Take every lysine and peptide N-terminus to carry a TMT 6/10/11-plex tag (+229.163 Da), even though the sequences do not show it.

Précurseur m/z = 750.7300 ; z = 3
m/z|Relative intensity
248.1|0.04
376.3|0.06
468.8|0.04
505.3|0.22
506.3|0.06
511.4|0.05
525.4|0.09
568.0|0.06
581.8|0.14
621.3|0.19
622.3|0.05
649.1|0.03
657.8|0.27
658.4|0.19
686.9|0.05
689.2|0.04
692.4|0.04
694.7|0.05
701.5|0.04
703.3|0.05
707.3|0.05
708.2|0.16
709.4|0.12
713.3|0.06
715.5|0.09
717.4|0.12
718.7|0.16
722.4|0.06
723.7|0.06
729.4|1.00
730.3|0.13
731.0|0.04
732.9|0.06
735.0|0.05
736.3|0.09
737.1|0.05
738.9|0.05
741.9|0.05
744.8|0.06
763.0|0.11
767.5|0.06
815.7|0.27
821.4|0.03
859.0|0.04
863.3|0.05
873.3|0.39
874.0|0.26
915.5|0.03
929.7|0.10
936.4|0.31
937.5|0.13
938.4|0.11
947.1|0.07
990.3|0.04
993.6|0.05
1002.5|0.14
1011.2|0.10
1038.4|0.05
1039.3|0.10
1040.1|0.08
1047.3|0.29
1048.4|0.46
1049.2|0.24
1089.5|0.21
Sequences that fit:
#1 M[Dioxidation]LDAEDIVGTARPDEK | 90%
Modifications: dioxidation on M1
Calculated mass: 2249.1615 Da
Backbone bonds with an ion: 9 of 15
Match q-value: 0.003
Protein match: Alpha-actinin-1 (ACTN1, P12814)
Species: Homo sapiens
Identified fragments:
376.3: y1 +K
505.3: y2 +E
717.4: y4 +PD
657.8: y10^2
715.5: y11^2 +D
815.7: y13^2 +AE
929.7: y15^2 +LD
621.3: b3 +M[Dioxidation]LD
692.4: b4 +A
821.4: b5 +E
936.4: b6 +D
525.4: b7^2 +I
767.5: b12^2
873.3: b14^2 or y14^2
622.3: b3 iso1
937.5: b6 iso1

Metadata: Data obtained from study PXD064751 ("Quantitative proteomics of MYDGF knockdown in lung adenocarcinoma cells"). Biological source: Homo sapiens. The sample was digested using trypsin. Instrument: Orbitrap Fusion Lumos; fragmentation: CID. Low-resolution MS/MS; allow 0.5 m/z on fragment masses.